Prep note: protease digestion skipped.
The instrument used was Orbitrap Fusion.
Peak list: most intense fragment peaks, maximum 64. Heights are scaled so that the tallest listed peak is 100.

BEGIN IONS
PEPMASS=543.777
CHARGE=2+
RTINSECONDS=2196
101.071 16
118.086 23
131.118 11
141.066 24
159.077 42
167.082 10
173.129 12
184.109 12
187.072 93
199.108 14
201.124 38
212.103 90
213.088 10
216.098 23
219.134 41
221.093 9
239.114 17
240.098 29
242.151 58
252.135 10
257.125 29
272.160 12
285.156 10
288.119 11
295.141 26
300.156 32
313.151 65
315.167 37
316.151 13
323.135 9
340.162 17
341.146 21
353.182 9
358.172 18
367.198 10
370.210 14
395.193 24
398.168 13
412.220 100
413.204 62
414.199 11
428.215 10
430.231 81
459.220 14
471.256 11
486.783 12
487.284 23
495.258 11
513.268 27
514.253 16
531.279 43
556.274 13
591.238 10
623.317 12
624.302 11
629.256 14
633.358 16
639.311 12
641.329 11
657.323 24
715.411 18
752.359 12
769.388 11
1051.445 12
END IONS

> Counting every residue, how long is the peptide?
Length: 10 residues.

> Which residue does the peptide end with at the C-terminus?
Valine, symbol V.

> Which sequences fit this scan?
GEIQQTPNTV
Certainty: 99%

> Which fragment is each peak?
ion	m/z
imm(Q)	101.071
y1	118.086
a2	159.077
int. PN-CO	184.109
b2	187.072
int. TP	199.108
y2-H2O	201.124
int. PN	212.103
int. NT	216.098
y2	219.134
int. IQ	242.151
int. QQ	257.125
a3	272.160
int. TPN-H2O	295.141
b3	300.156
int. TPN	313.151
y3-H2O	315.167
y3-NH3	316.151
int. QQT-H2O	340.162
int. QQT	358.172
int. IQQ	370.210
y4-H2O	412.220
y4-NH3	413.204
int. TPNT	414.199
b4	428.215
y4	430.231
int. IQQT	471.256
y5-H2O	513.268
y5-NH3	514.253
y5	531.279
b5	556.274
b6-H2O	639.311
y6-H2O	641.329
b6	657.323
y7-H2O	769.388

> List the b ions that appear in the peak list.
b2, b3, b4, b5 and b6.